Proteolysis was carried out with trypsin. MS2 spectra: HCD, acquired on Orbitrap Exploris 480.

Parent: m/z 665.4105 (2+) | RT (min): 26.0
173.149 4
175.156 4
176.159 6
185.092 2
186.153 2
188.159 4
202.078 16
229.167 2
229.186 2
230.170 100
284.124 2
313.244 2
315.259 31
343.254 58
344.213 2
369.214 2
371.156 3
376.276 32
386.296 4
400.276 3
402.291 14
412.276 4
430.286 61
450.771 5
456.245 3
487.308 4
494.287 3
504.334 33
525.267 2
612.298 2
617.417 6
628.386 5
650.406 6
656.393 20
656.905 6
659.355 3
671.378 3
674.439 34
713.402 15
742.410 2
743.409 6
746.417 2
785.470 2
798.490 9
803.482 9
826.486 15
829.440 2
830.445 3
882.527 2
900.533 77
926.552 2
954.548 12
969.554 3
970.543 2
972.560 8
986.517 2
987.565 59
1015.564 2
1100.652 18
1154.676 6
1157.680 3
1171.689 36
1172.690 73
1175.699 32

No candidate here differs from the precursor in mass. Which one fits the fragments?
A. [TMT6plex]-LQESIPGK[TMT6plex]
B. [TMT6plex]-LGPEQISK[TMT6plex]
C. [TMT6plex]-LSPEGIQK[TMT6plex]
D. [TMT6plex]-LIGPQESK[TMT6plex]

The answer is C, [TMT6plex]-LSPEGIQK[TMT6plex].

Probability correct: 0.99
Assignments: y1 at 376.276, y2 at 504.334, y3 at 617.417, y4 at 674.439, y5 at 803.482, y6 at 900.533, y6^2 at 450.771, y7 at 987.565, y7^2 at 494.287, b1 at 343.254, b2 at 430.286, b5 at 713.402, b6 at 826.486, b7 at 954.548, y2-NH3 at 487.308, y5-H2O at 785.470, y6-H2O at 882.527, y7-H2O at 969.554, y7-NH3 at 970.543, b2-H2O at 412.276, a1 at 315.259, a2 at 402.291, a6 at 798.490, a7 at 926.552, SP internal at 185.092, PEG internal at 284.124, SPEG internal at 371.156, PEGIQ internal at 525.267, cleaved tag at 230.170